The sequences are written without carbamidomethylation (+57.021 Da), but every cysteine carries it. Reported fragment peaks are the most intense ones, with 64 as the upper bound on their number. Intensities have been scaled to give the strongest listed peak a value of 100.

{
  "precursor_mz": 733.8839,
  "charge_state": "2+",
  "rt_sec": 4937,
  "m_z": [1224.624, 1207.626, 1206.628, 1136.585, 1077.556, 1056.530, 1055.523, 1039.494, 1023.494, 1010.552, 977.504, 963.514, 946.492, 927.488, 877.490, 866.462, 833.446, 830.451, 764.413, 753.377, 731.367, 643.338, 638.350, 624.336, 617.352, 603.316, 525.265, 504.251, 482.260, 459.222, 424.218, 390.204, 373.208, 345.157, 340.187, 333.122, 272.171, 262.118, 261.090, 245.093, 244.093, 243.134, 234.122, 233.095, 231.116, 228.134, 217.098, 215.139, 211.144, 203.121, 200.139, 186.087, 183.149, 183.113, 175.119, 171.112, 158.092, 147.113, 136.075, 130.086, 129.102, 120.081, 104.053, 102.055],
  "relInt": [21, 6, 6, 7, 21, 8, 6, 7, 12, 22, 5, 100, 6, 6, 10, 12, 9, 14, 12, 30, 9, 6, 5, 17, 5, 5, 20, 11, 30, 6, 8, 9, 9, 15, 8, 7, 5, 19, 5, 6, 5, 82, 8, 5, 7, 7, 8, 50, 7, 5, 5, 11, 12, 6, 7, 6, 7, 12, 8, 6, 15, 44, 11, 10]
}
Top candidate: LEFNPIEVTNYK [0.90]
Modified residues: none | Chemical formula: C68H103N15O21 | Intensity explained: 64% | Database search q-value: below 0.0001 | Measured neutral mass: 1465.753 Da | Order taken from the database: L1-E2, N10-Y11
Interpreted peaks:
- 102.055: Imm-E
- 120.081: Imm-F
- 129.102: y1-H2O
- 130.086: y1-NH3
- 136.075: Imm-Y
- 147.113: y1
- 183.149: internal-PI-CO
- 211.144: internal-PI
- 215.139: a2
- 234.122: internal-FN-CO
- 243.134: b2
- 262.118: internal-FN
- 340.187: internal-PIE
- 390.204: b3
- 424.218: y3
- 482.260: y8²⁺
- 525.265: y4
- 624.336: y5
- 753.377: y6
- 866.462: y7
- 946.492: y8-NH3
- 963.514: y8
- 1077.556: y9
- 1224.624: y10

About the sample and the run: Digestion: trypsin. Instrument: Orbitrap Exploris 480, HCD.